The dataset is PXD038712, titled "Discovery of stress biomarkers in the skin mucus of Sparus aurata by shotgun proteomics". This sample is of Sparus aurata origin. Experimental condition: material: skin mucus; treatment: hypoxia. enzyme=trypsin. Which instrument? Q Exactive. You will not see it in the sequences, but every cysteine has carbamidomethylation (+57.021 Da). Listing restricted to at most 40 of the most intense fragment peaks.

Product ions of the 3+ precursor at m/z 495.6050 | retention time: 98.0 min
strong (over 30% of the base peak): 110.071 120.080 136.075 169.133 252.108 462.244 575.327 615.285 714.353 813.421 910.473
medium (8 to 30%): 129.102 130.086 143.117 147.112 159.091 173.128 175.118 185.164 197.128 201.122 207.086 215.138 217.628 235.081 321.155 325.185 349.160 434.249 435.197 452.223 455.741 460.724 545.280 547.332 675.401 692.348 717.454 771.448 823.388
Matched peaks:
| m/z | ion |
|---|---|
| 175.118 | y(1) |
| 452.223 | y(3) |
| 615.285 | y(4) |
| 714.353 | y(5) |
| 813.421 | y(6) |
| 910.473 | y(7) |
| 455.741 | y(7)++ |
| 252.108 | b(2) |
| 349.160 | b(3) |
| 462.244 | b(4) |
| 575.327 | b(5) |
| 771.448 | b(7) |
| 321.155 | y(2)-NH3 |
| 435.197 | y(3)-NH3 |
| 235.081 | b(2)-NH3 |
| 434.249 | a(4) |
| 547.332 | a(5) |
| 169.133 | int PV-CO |
| 197.128 | int PV |
| 325.185 | int NPL |
| 110.071 | immonium H |
| 136.075 | immonium Y |
Peptide: HNPLLPVVYNYR (0.99)
Theoretical neutral mass: 1483.7936 Da
Mass error: -0.3 ppm
Share of listed intensity explained: 74%
Protein match: Si:ch211-210b2.2 (LOC115569421, A0A671THX7)
Protein positions: 526-537
Protein's organism: Sparus aurata